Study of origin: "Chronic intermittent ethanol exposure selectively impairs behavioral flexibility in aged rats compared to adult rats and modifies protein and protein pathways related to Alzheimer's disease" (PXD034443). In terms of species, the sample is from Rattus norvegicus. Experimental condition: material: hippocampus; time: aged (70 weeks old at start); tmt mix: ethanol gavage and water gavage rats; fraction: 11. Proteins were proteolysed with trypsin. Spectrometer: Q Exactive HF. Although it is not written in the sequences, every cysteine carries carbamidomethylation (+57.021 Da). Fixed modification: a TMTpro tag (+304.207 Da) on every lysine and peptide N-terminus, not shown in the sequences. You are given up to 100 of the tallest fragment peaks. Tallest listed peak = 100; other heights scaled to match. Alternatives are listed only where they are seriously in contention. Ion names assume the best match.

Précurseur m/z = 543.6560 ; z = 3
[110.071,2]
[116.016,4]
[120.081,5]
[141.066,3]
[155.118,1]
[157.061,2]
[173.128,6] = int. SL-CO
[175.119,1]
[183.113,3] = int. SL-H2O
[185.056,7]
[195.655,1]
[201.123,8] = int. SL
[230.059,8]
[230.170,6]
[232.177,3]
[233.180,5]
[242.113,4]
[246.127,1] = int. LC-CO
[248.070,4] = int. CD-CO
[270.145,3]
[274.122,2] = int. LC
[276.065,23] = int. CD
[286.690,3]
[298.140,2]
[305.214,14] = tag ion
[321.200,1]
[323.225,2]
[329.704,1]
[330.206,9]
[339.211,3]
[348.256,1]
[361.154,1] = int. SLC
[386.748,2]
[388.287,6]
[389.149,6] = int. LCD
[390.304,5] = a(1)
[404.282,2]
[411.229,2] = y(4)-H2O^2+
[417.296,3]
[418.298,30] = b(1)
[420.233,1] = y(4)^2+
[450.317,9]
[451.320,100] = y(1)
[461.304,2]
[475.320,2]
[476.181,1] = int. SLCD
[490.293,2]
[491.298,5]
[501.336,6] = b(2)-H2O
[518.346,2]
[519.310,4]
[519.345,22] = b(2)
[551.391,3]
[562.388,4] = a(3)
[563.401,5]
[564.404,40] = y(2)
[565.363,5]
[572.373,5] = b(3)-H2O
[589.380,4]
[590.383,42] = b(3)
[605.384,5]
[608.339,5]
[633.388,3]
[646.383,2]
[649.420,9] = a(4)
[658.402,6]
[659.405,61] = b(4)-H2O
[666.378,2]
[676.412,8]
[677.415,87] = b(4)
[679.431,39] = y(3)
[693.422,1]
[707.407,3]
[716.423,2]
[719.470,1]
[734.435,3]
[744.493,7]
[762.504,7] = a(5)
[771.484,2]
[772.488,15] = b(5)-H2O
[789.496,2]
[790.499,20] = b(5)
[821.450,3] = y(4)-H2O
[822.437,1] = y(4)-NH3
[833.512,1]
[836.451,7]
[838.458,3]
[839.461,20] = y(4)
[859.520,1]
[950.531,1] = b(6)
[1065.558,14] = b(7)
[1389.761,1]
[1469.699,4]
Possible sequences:
- ITASLCDLK [99%]
Modifications: only the fixed ones | Chemical formula: C59[13C]14H127N13[15N]4O21S | Error: -0.2 ppm | Share of listed intensity explained: 75% | Neutral mass: 1627.946 Da | Stretches of unproven order: none